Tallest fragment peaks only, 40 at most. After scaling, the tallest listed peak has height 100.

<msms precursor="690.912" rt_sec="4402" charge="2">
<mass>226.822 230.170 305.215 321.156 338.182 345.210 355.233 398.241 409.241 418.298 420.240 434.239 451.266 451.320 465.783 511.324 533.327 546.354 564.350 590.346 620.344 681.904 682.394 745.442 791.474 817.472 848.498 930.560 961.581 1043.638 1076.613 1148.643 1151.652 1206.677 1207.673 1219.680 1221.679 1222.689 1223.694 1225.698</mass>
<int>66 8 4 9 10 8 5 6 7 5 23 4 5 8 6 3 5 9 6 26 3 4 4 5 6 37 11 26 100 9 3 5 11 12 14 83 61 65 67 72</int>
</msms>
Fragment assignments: 338.182 y2, 451.266 y3, 564.350 y4, 791.474 y6, 848.498 y7, 961.581 y8, 420.240 b1, 533.327 b2, 590.346 b3, 817.472 b5, 930.560 b6, 1043.638 b7, 321.156 y2-NH3, 434.239 y3-NH3, 681.904 p-H2O^2+, 682.394 p-NH3^2+, 355.233 int(QLI), 398.241 int(LGVQ), 305.215 cleaved tag
Top candidate: [+304.2071]-DLGVQLIYR
Assignment confidence: near certain
Competing matches: none
Molecular formula: C57[13C]7H106N14[15N]2O17; Theoretical neutral mass: 1379.8097 Da; Backbone bonds with an ion: 6 of 8; From protein: Transcriptional regulator (lysR, Q6MP58); Neutral mass: 1379.809 Da; Order not fixed by the main ion series: V4-Q5, Y8-R9

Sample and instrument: The sample analysed here came from Bdellovibrio bacteriovorus HD100. Experimental condition: strain: HD100 and K-12 MG1655; material: cell pellet; genotype: wild type; medium: Ca/HEPES buffer. Proteolysis was carried out with trypsin. Instrument | Orbitrap Fusion Lumos.